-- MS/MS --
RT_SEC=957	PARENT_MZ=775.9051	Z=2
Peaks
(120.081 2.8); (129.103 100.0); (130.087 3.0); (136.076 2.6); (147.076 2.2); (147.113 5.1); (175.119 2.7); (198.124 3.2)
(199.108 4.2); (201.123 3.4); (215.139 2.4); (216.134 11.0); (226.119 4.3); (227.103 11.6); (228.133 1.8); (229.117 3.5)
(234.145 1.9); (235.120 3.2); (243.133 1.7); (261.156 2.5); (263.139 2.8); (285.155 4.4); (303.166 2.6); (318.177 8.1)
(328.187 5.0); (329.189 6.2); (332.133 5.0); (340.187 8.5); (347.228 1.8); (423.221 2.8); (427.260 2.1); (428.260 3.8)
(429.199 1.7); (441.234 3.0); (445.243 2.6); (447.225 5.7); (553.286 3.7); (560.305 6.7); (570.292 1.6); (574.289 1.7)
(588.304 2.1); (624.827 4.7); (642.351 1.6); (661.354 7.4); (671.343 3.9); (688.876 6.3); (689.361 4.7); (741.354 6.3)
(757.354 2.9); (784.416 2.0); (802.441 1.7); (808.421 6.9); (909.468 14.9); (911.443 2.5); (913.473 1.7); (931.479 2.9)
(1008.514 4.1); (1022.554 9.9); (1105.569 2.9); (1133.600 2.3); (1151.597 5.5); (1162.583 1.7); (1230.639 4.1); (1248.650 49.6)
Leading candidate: SSKPEITFTLEGNK - 0.99
Modified residues: none; Elemental formula: C68H111N17O24; Theoretical neutral mass: 1549.7988 Da; Error: -2.0 ppm; Intensity explained: 66%; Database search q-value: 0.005; Precursor neutral mass: 1549.796 Da; Cleavage: one end was not made by the enzyme; Stretches of unproven order: none
Peak labels: 129.103 = y1-H2O, 1248.650 = y11, 909.468 = y8, 1022.554 = y9, 340.187 = int(PEI), 318.177 = y3, 661.354 = y6, 808.421 = y7, 560.305 = y5, 688.876 = y12 2+, 447.225 = y4, 1151.597 = y10, 147.113 = y1, 624.827 = y11 2+, 285.155 = b3-H2O, 1230.639 = y11-H2O, 441.234 = int(PEIT), 130.087 = y1-NH3, 120.081 = Imm-F, 303.166 = b3, 261.156 = y2, 147.076 = a2, 588.304 = int(PEITF), 642.351 = b6

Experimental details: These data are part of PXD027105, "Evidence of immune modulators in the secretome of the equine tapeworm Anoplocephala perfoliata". Sample details: organism: Anoplocephala perfoliata; material: excretory-secretory products (culture supernatant of adult worms); medium: supplemented DMEM; time: 5 h in vitro maintenance. Digestion enzyme: trypsin. Mass spectrometer: Q Exactive HF.